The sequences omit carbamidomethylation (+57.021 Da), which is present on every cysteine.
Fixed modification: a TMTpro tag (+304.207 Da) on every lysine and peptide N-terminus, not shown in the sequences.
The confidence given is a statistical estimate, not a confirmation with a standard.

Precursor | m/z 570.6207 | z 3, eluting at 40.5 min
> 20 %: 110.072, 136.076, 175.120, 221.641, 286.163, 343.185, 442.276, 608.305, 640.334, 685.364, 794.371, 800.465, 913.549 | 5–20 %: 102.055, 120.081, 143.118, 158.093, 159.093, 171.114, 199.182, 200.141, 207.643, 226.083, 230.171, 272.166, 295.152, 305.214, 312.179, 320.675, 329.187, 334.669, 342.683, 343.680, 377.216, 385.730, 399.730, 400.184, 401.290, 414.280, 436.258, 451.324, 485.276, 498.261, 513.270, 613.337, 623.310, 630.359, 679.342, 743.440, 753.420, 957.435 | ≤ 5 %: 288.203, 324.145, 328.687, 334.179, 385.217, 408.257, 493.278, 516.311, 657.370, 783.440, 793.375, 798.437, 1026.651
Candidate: MGDADYLAAWHR, near certain
Modifications: only the fixed ones
Theoretical neutral mass: 1708.8316 Da
Cleavages seen: 10 of 11
Neutral mass: 1708.840 Da
Order not fixed by the main ion series: none
Identified fragments: 110.07 -> imm(H), 136.08 -> imm(Y), 158.09 -> y1-NH3, 159.09 -> imm(W), 175.12 -> y1, 295.15 -> y2-NH3, 305.21 -> whole tag, 312.18 -> y2, 320.68 -> y5++, 377.22 -> y6++, 408.26 -> a1, 436.26 -> b1, 493.28 -> b2, 498.26 -> y3, 608.31 -> b3, 623.31 -> y5-NH3, 640.33 -> y5, 679.34 -> b4, 753.42 -> y6, 794.37 -> b5, 957.44 -> b6
Probable second peptide in the scan: HENIIGINDIIR (3+, m/z 571.00): 288.20 -> y2, 401.29 -> y3, 630.36 -> y5, 685.36 -> b3, 743.44 -> y6, 800.47 -> y7, 913.55 -> y8

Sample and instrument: The origin of the sample is Mus musculus. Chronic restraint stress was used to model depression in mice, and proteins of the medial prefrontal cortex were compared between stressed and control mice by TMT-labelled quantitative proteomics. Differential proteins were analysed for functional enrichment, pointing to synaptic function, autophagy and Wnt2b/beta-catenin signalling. Sample details: material: medial prefrontal cortex. The proteins were cleaved with trypsin. Analysis was carried out on Orbitrap Fusion Lumos.